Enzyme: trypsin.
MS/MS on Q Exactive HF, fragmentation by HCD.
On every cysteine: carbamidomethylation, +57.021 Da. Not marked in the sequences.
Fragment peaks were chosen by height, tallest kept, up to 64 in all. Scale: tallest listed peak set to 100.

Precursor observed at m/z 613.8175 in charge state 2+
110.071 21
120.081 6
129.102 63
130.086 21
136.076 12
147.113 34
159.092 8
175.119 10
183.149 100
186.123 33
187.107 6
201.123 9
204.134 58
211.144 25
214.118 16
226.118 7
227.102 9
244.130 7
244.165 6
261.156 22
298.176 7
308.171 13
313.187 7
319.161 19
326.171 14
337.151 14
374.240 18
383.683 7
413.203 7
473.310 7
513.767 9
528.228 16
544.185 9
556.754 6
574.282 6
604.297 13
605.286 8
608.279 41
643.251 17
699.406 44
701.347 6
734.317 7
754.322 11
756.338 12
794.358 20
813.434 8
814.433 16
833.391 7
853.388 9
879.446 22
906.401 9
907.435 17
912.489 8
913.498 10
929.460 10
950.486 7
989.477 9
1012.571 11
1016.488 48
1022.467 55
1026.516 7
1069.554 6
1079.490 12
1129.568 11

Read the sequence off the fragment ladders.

In neutral form, the 2+ precursor at m/z 613.8175 has a mass of 1225.620 Da.

Beginning at water plus a proton (19.018), read the y ions from the C-terminus:
y1 147.113: +128.095 = K
y2 261.156: +114.043 = N
y3 374.240: +113.084 = L/I
y4 473.310: +99.070 = V
y6 699.406: +226.096 = tentatively E + P, order unknown
y7 814.433: +115.027 = D
y8 929.460: +115.027 = D
y9 1016.488: +87.028 = S
y10 1129.568: +113.080 = L/I
From the last y ion to the whole peptide (MH+): 97.06 = P

b series from the N-terminal end, starting value H+ (1.007):
b2 211.144: +210.137 = tentatively L/I + P, order unknown
b3 298.176: +87.032 = S
b4 413.203: +115.027 = D
b5 528.228: +115.025 = D
b7 754.322: +226.094 = tentatively E + P, order unknown
b8 853.388: +99.066 = V
From the last b ion to the whole peptide (MH+ - H2O): 355.23 = residues left unassigned

So far the sequence reads PLSDD[gap 226.094]VLNK, with masses in place of the unread parts. L = Leu or Ile.

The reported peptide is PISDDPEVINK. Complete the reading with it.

Gap 226.094 -> PE (226.095)
Total: 1225.619 Da calculated, 1225.620 Da from the precursor.

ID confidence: very strong, 99%
Ion assignments: y1-18 (129.10), y1-17 (130.09), y1 (147.11), a2 (183.15), b2 (211.14), y2-17 (244.13), y2 (261.16), b3 (298.18), int. PEV (326.17), y3 (374.24), b4 (413.20), y4 (473.31), b5 (528.23), y6 (699.41), b7 (754.32), y7 (814.43), b8 (853.39), y8 (929.46), y9 (1016.49), y10 (1129.57)